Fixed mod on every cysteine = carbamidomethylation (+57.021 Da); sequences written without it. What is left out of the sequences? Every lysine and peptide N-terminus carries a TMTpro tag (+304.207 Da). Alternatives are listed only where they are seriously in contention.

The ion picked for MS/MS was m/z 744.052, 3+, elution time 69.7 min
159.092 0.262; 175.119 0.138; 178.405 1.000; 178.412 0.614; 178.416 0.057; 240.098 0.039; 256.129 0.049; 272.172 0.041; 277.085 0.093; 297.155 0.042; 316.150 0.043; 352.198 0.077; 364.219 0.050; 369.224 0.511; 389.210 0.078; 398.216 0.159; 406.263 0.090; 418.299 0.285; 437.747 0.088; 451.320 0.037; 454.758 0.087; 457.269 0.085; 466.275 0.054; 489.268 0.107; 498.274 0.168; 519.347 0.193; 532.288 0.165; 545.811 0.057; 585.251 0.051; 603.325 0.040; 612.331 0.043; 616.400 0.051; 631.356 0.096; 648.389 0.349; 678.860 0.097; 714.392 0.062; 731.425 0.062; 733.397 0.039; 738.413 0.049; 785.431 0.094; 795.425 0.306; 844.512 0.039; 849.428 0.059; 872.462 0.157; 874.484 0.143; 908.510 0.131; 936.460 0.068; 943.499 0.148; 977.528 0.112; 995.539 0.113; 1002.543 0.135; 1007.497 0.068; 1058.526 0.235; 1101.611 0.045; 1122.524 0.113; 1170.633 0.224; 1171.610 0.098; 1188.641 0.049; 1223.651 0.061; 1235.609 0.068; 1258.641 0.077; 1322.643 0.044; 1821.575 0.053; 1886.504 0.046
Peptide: TLEM(ox)LSLDASAM(ox)VYPPR
Confidence: very strong
Elemental formula: C91[13C]7H161N21[15N]2O31S2; Monoisotopic mass: 2229.1346 Da; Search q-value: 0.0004; From protein: E3 ubiquitin-protein ligase LRSAM1 (LRSAM1, Q6UWE0); Species: Homo sapiens; Precursor neutral mass: 2229.134 Da
Ions assigned:
175.119,y1
272.172,y2
316.150,int SLD
352.198,y3-NH3
369.224,y3
406.263,b1
519.347,b2
532.288,y4
631.356,y5
648.389,b3
714.392,y6-CH4SO
731.425,b4-CH4SO
785.431,y7-CH4SO
795.425,b4
844.512,b5-CH4SO
849.428,y7
872.462,y8-CH4SO
908.510,b5
936.460,y8
943.499,y9-CH4SO
977.528,b6-H2O
995.539,b6
1007.497,y9
1058.526,y10-CH4SO
1122.524,y10
1171.610,y11-CH4SO
1223.651,b8
1235.609,y11
1258.641,y12-CH4SO
1322.643,y12

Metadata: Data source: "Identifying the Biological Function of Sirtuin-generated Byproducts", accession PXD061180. Sampled organism(s): Homo sapiens. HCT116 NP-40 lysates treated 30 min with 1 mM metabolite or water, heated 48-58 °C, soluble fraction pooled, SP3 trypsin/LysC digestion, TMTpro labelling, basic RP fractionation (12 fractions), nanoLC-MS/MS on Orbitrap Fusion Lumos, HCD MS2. The sample: strain: HCT116; material: cell lysate; extract: soluble fraction after 48-58 °C heat gradient; multiplexed treatments: water control, O-acetyl-ADP-ribose, ADP-ribose, nicotinamide, NAD, AMP (1 mM each). The enzyme used for digestion was trypsin. Instrument used: Orbitrap Fusion Lumos. Fragmentation used: HCD.